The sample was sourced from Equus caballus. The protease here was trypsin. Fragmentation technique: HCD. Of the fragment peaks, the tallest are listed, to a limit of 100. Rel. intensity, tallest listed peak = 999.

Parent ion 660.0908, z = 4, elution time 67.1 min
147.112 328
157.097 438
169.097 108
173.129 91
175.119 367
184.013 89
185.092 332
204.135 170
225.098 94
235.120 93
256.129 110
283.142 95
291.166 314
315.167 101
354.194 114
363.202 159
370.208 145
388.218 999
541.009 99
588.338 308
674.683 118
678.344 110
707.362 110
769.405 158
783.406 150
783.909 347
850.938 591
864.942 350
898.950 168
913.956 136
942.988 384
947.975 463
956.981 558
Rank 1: GGVSITDRPSRYIYYPSHSLPSGK - highly likely
Modifications: none; Calculated monoisotopic mass: 2636.3347 Da; Precursor mass error: -0.2 ppm; Matched intensity: 61%; Cleavages seen: 8 of 23; Protein match: Amine oxidase (LOC100147151, F7CWC8); Organism: Equus caballus
Peak identities: 147.112 = y1, 157.097 = int GV, 185.092 = int PS, 204.135 = y2, 225.098 = int SH, 283.142 = b4-18, 291.166 = y3, 354.194 = y7-18^2, 363.202 = y7^2, 370.208 = y4-18, 388.218 = y4, 588.338 = y6, 783.406 = b14^2, 864.942 = b15^2, 947.975 = b17-18^2, 956.981 = b17^2